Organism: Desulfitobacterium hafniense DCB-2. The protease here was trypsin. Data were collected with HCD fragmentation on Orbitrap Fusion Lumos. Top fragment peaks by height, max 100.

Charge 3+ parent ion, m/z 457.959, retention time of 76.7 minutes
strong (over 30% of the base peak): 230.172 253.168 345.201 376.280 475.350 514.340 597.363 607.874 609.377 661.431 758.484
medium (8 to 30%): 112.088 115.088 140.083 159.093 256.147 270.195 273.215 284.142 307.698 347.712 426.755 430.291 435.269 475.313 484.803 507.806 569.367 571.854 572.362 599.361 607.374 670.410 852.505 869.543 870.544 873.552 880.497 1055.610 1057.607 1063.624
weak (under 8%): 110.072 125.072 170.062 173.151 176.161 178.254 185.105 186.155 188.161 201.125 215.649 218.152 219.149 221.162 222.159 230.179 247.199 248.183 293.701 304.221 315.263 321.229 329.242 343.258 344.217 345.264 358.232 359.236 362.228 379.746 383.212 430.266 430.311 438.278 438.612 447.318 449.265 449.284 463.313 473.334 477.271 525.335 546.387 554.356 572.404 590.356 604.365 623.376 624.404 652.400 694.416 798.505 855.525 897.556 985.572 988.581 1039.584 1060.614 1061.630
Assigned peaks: y1 376.280, y2 475.350, y3 661.431, y4 758.484, y4^2+ 379.746, y6^2+ 514.340, b1 345.201, b3^2+ 307.698, b5^2+ 449.265, y5-NH3 897.556, y5-NH3^2+ 449.284, b3-NH3 597.363, b4-NH3 694.416, b4-NH3^2+ 347.712, b5-NH3 880.497, a2 430.291, int PW-CO 256.147, int IR 270.195, int PW 284.142, int PWV 383.212, imm R-NH3 112.088, imm W 159.093, tag ion 230.172
Best match: (tmt)-DIRPWVK(tmt)
Chance of being right: 98%
Molecular formula: C59[13C]8H108N14[15N]2O14
Intensity explained: 53%
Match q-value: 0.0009
Protein match: Radical sam protein, putative (Dhaf_4340, B8FUS5)
Position in protein: 159-165
Protein's organism: Desulfitobacterium hafniense
Precursor neutral mass: 1370.855 Da
Order not shown by the fragments: I2-R3